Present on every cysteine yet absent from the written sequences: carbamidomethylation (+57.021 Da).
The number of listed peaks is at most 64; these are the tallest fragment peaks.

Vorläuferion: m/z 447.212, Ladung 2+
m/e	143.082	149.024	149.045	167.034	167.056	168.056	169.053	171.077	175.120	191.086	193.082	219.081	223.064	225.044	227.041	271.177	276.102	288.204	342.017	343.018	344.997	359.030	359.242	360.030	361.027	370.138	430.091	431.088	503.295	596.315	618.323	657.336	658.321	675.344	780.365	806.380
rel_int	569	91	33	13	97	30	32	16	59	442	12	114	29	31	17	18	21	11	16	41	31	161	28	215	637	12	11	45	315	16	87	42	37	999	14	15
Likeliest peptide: SMGDGSALR
Match confidence: secure, 99%
Elemental formula: C34H60N12O14S | Monoisotopic mass: 892.4073 Da | Intensity explained: 50% | From protein: Semaphorin-6D (SEMA6D, Q8NFY4) | Residues: 201-209 | Organism: Homo sapiens | Precursor neutral mass: 892.409 Da
Peaks accounted for: 175.120 is y1, 288.204 is y2, 359.242 is y3, 503.295 is y5, 618.323 is y6, 675.344 is y7, 806.380 is y8, 219.081 is b2, 276.102 is b3, 271.177 is y2-NH3, 657.336 is y7-H2O, 658.321 is y7-NH3, 191.086 is a2

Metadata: The sample is from Homo sapiens. Proteins were digested with trypsin. The peptide ions were fragmented by HCD.